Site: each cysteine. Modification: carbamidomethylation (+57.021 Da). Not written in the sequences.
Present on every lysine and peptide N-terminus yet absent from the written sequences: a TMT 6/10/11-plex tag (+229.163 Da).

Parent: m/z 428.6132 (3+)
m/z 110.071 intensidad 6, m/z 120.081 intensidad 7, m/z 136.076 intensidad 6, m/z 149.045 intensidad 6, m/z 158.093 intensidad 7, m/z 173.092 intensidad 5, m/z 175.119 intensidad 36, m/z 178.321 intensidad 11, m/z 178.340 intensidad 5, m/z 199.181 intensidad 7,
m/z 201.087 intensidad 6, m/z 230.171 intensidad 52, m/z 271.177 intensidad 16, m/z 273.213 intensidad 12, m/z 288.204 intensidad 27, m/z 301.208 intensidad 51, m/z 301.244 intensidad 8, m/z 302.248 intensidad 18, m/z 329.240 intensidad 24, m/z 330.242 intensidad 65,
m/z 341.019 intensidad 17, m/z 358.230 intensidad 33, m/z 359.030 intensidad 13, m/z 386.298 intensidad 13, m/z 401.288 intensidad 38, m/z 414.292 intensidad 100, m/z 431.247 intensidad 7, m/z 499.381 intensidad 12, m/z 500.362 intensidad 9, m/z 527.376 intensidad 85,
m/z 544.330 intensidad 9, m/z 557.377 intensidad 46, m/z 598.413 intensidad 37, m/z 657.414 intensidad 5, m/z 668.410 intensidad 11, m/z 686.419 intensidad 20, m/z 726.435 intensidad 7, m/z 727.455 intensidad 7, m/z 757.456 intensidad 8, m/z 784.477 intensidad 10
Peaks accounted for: 414.292 b2+; 527.376 b3+; 230.171 tag ion; 301.208 b1+; 557.377 y5+; 401.288 y3+; 598.413 b4+; 175.119 y1+; 288.204 y2+; 686.419 y6+; 271.177 y2-NH3+; 386.298 a2+; 273.213 a1+; 499.381 a3+; 668.410 y6-H2O+; 784.477 b6+; 757.456 y7+; 727.455 b5+; 158.093 y1-NH3+; 201.087 internal-AE; 173.092 internal-AE-CO
Suggested sequence: ALLAEGVILR
Est. probability: 99%
PTMs: only the fixed ones
Chemical formula: C56[13C]4H107N14[15N]O15
Theoretical neutral mass: 1282.8176 Da
Explained intensity: 69%
Backbone bonds with an ion: 9 of 9

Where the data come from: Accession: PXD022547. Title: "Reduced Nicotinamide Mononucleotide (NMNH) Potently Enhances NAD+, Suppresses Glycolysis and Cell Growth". The sample was taken from Homo sapiens. Experimental condition: material: cultured cells. enzyme=trypsin. MS/MS on Orbitrap Fusion Lumos, fragmentation by HCD.